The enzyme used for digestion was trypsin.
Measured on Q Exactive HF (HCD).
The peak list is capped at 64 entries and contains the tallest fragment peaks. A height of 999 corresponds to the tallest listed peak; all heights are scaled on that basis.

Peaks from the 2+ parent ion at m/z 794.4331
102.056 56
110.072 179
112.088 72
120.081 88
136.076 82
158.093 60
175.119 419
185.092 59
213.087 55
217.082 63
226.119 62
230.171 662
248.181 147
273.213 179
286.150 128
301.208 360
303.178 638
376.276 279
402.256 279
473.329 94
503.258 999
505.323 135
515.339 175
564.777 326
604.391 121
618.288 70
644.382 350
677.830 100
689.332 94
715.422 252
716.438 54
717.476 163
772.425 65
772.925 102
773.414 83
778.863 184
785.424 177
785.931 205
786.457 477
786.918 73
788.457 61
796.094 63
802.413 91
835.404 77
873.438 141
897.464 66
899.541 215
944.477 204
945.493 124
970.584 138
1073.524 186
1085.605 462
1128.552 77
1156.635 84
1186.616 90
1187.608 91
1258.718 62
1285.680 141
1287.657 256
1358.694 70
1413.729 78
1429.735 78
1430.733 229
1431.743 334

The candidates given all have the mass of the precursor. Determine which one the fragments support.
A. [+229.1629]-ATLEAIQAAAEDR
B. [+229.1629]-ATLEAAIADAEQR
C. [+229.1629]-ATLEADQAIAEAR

[+229.1629]-ATLEAAIADAEQR, listed as B. Totals of matched b and y ions: 12 for A, 22 for B and 12 for C.

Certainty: near certain
Peak assignments: 102.056 -> Imm-E; 112.088 -> Imm-R-NH3; 158.093 -> y1-NH3; 175.119 -> y1; 230.171 -> cleaved tag; 273.213 -> a1; 286.150 -> y2-NH3; 301.208 -> b1; 303.178 -> y2; 402.256 -> b2; 503.258 -> y4; 515.339 -> b3; 618.288 -> y5; 644.382 -> b4; 715.422 -> b5; 785.424 -> p-H2O^2; 785.931 -> p-H2O^2 M+1; 786.457 -> b6; 802.413 -> y7; 873.438 -> y8; 899.541 -> b7; 944.477 -> y9; 970.584 -> b8; 1073.524 -> y10; 1085.605 -> b9; 1156.635 -> b10; 1186.616 -> y11; 1285.680 -> b11; 1287.657 -> y12; 1413.729 -> b12